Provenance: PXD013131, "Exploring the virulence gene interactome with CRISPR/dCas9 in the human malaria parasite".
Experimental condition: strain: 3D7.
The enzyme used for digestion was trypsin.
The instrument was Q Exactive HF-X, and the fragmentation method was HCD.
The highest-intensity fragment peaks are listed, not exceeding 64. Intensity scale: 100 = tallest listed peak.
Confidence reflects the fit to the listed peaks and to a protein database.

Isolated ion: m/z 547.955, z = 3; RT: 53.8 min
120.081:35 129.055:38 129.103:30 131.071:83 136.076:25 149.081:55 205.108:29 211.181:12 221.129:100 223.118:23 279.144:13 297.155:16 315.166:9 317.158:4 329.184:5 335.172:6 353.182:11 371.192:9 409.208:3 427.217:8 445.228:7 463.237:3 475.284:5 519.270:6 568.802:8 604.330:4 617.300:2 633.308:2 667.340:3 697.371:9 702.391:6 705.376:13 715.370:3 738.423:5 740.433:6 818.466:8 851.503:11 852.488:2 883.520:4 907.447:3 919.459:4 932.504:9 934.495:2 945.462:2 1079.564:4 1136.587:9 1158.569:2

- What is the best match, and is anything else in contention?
  TFSGIGFNLTEKEAK [99%]

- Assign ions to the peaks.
  120.081 = F immonium; 129.103 = y1-H2O; 221.129 = a2; 315.166 = int SGIG; 329.184 = y3-H2O; 475.284 = y4; 568.802 = y10^2; 604.330 = y5; 697.371 = y13^2; 705.376 = y6; 818.466 = y7; 919.459 = b9-H2O; 932.504 = y8; 1079.564 = y9; 1136.587 = y10

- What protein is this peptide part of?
  Rhoptry-associated protein 1 (PF3D7_1410400, Q8ILZ1), residues 320 to 334.

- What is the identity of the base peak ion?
  You are looking at a2 at m/z 221.129, which corresponds to the first 2 residues (TF), charge 1+, minus CO.

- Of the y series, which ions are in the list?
  y4, y5, y6, y7, y8, y9, y10 and y13.

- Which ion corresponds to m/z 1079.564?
  The peak at m/z 1079.564 is assigned to y9, which represents the last 9 residues (FNLTEKEAK), charge 1+.